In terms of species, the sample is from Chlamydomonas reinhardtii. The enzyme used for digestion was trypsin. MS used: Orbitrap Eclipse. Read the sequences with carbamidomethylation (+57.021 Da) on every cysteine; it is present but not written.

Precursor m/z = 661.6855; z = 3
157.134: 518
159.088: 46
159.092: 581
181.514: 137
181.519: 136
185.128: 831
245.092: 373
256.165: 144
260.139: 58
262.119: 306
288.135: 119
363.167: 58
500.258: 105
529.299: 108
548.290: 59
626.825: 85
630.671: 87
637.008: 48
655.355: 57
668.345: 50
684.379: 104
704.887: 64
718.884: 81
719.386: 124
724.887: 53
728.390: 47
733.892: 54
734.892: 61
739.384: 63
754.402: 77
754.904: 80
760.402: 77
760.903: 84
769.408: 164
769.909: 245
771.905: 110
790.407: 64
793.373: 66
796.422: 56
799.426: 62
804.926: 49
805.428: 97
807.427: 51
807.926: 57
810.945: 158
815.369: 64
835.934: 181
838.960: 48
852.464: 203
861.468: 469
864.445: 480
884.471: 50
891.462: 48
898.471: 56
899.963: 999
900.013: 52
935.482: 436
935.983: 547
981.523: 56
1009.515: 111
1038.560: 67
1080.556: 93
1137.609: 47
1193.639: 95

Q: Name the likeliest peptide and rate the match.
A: IAAGGASRPAAGGGVKDALTWG [99%]

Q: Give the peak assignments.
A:
ion	m/z
y20++	899.963
b2+	185.128
imm(W)	159.092
y21++ 13C	935.983
a2+	157.134
y19++	864.445
b20++	861.468
y21++	935.482
y2+	262.119
b10+	852.464
y18++	835.934
b19++	810.945
b3+	256.165
y15-H2O++	719.386
internal TW	288.135
y16++	771.905
b8+	684.379
b15+	1193.639
b17++	718.884
b18++ 13C	754.904
b18++	754.402
y7+	790.407
y3+	363.167
internal TW-CO	260.139
y17++ 13C	807.926
y17++	807.427
y15++	728.390

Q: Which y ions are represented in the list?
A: y2, y3, y7, y15, y16, y17, y18, y19, y20 and y21.

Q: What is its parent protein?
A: Uncharacterized protein (CHLRE_05g239200v5, A8J870), residues 147 to 168.

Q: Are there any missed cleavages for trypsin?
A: Missed sites: 1, after K16.

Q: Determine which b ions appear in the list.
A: b2, b3, b8, b10, b15, b17, b18, b19 and b20.